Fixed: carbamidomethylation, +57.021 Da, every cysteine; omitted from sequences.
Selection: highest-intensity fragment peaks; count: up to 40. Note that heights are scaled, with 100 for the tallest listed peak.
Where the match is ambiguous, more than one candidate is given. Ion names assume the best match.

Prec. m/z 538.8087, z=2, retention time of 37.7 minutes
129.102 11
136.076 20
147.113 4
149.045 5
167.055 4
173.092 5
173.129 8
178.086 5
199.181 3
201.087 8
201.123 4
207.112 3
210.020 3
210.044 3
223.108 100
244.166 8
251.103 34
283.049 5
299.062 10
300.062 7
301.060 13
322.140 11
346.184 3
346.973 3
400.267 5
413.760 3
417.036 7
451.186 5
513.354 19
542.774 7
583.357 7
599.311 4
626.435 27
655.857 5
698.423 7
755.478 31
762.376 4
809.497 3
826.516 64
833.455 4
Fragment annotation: a2 223.108 | y7 826.516 | b2 251.103 | y6 755.478 | y5 626.435 | imm. Y 136.076 | y4 513.354 | y1-H2O 129.102 | b3 322.140 | y2 244.166 | int AE 201.087 | y3 400.267 | b4 451.186 | int AE-CO 173.092 | b7 833.455 | y1 147.113 | y7-NH3 809.497 | y7++ 413.760
Proposed sequence: SYAEILRPK 99%
Elemental formula: C49H81N13O14 | Error: +0.2 ppm | Share of listed intensity explained: 75% | Backbone bonds with an ion: 7 of 8 | Taxon: Clostridioides difficile

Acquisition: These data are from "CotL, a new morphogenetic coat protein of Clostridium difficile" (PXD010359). Sample origin: Clostridioides difficile 630. Proteolysis: trypsin. The measurements used Q Exactive HF as the mass spectrometer and HCD for fragmentation.